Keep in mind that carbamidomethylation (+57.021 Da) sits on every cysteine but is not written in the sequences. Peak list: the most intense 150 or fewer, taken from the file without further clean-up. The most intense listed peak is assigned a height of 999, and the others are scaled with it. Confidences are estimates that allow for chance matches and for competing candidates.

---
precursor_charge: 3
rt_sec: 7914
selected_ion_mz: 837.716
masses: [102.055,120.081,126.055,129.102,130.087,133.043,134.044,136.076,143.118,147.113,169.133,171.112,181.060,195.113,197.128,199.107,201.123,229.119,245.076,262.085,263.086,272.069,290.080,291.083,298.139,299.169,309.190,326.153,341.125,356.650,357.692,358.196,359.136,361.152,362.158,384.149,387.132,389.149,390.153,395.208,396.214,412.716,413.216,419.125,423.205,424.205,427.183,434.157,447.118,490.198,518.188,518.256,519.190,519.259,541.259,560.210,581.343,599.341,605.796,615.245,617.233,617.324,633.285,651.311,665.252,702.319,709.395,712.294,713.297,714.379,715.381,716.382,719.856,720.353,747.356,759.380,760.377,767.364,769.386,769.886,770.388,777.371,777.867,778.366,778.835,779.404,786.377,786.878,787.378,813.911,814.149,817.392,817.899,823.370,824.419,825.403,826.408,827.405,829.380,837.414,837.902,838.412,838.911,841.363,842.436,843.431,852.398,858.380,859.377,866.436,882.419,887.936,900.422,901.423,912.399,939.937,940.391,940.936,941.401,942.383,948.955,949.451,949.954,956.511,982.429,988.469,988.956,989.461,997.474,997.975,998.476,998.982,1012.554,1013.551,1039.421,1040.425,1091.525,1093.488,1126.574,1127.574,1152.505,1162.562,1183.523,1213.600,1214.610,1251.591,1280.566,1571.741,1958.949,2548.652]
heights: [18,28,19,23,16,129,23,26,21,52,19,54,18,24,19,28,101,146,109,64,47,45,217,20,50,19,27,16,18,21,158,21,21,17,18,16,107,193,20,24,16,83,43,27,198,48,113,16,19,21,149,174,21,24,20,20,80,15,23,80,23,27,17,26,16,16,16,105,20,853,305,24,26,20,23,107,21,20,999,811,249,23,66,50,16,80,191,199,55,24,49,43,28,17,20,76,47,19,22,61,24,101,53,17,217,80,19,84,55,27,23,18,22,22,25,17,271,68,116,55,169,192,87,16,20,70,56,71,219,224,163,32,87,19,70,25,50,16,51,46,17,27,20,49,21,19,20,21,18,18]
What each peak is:
y1 +D 134.04
y3 +VE 362.16
y4 +R 518.26
y5 +V 617.32
y6 +P 714.38
y6++ 357.69
y7 +Q 842.44
y9 +GL 1012.55
y10 +N 1126.57
y11 +S 1213.60
y14 +PTC 1571.74
y14++ 786.38
y16++ +PM 900.42
y17++ +P 948.96
y18++ +P 997.47
b2 +VE 229.12
b3 +C 389.15
b4 +E 518.19
b5 +P 615.25
b6 +P 712.29
b8 +PM 940.39
y2-H2O 245.08
y7-H2O 824.42
y7-NH3 825.40
y7-H2O++ 412.72
y14-H2O++ 777.37
y14-NH3++ 777.87
y17-H2O++ 939.94
y18-H2O++ 988.47
y18-NH3++ 988.96
a2 201.12
a3 361.15
a4 490.20
a8 912.40
int(GL-CO) 143.12
int(PV-CO) 169.13
int(GL) 171.11
int(PP) 195.11
int(PV) 197.13
int(PT) 199.11
int(TC) 262.09
int(EC-H2O) 272.07
int(EC) 290.08
int(GLQ) 299.17
int(PPM) 326.15
int(PTC-H2O) 341.13
int(PTC) 359.14
int(CEP) 387.13
int(NGLQ) 413.22
int(ECE) 419.13
int(PPPM) 423.21
int(PTCSN) 560.21
int(PVRVE) 581.34
int(PTCSNG) 617.23
E immonium 102.06
C(cam) immonium 133.04
int(EC) M+1 291.08
y6++ M+1 358.20
b3 M+1 390.15
int(PPPM) M+1 424.21
b4 M+1 519.19
y4 M+1 519.26
b6 M+1 713.30
y6 M+1 715.38
y6 M+2 716.38
y14-NH3++ M+1 778.37
y14++ M+1 786.88
y14++ M+2 787.38
y7-NH3 M+1 826.41
y7-NH3 M+2 827.41
b8 M+1 941.40
y17++ M+1 949.45
y17++ M+2 949.95
y18-NH3++ M+1 989.46
y18++ M+1 997.98
y18++ M+2 998.48
y18++ M+3 998.98
y9 M+1 1013.55
y10 M+1 1127.57
y11 M+1 1214.61
Possible peptides: {"VECEPPPMPTCSNGLQPVRVED": "almost certain"}
PTMs: only the fixed ones | Elemental formula: C104H167N29O37S3 | Calculated monoisotopic mass: 2510.1240 Da | Intensity explained: 62% | Cleavages seen: 15 of 21 | Source protein: Mucin-2 (MUC2, Q02817) | Residues: 4556-4577 | Observed mass: 2510.126 Da

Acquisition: The sample was taken from Homo sapiens. The sample: material: colorectal tissue, microdissected cells (FFPE); clinical group: adenoma. Fragmentation was carried out by HCD.